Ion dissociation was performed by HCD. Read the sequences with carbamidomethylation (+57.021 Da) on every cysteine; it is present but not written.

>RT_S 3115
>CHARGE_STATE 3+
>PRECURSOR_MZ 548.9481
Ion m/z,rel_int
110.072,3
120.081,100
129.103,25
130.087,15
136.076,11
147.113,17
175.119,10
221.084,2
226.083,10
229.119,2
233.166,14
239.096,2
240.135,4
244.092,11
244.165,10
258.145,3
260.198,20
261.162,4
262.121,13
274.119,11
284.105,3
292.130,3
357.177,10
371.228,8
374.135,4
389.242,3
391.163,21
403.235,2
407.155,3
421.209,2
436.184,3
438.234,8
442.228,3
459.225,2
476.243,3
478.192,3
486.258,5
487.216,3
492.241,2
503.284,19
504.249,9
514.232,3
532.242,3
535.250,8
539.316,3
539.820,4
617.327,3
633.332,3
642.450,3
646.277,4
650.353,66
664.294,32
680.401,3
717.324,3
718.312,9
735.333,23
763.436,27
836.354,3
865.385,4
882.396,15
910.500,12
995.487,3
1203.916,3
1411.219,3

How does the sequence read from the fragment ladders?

Precursor m/z 548.9481 at 3+ works out to 1643.822 Da neutral mass.

y fragments, read from the C-terminus, starting with one water and one proton (19.018):
y1 147.113: +128.095 = K
y2 260.198: +113.085 = L/I
y3 389.242: +129.044 = E
y4 503.284: +114.042 = N
y5 650.353: +147.069 = F
y6 763.436: +113.083 = L/I
y7 910.500: +147.064 = F
From the end of the y ladder to the whole peptide (MH+): 734.33 = unidentified residues

In the b series, reading runs from the N-terminus and begins at a proton (1.007):
b2 258.145: +257.138 = a gap consistent with E + K, or R + T
b3 421.209: +163.064 = Y
b5 664.294: +243.085 = a gap consistent with D + Q, or E + N, or G + W
b6 735.333: +71.039 = A
b7 882.396: +147.063 = F
b8 995.487: +113.091 = L/I

What the steps support is [257.138 Da]Y[243.085 Da]AFLFNELK; they leave the rest open. Mass does not tell L from I, so L stands for either.

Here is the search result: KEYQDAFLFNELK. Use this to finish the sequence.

- KE: calculated 257.138, observed 257.138
- QD: calculated 243.086, observed 243.085
Its calculated mass is 1643.820 Da, and the precursor gives 1643.822.

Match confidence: 0.99
Assignments: imm. F at 120.081, y1-H2O at 129.103, y1-NH3 at 130.087, imm. Y at 136.076, y1 at 147.113, internal FL-CO at 233.166, b2-H2O at 240.135, internal QD at 244.092, b2 at 258.145, y2 at 260.198, internal FL at 261.162, internal FN at 262.121, internal YQ at 292.130, internal NEL at 357.177, y3-H2O at 371.228, y3 at 389.242, internal FNE at 391.163, internal YQD at 407.155, b3 at 421.209, internal YQDA at 478.192, y4-NH3 at 486.258, y4 at 503.284, internal LFNE at 504.249, b4-NH3 at 532.242, y5 at 650.353, b5 at 664.294, b6-H2O at 717.324, b6-NH3 at 718.312, b6 at 735.333, y6 at 763.436, b7 at 882.396, y7 at 910.500, b8 at 995.487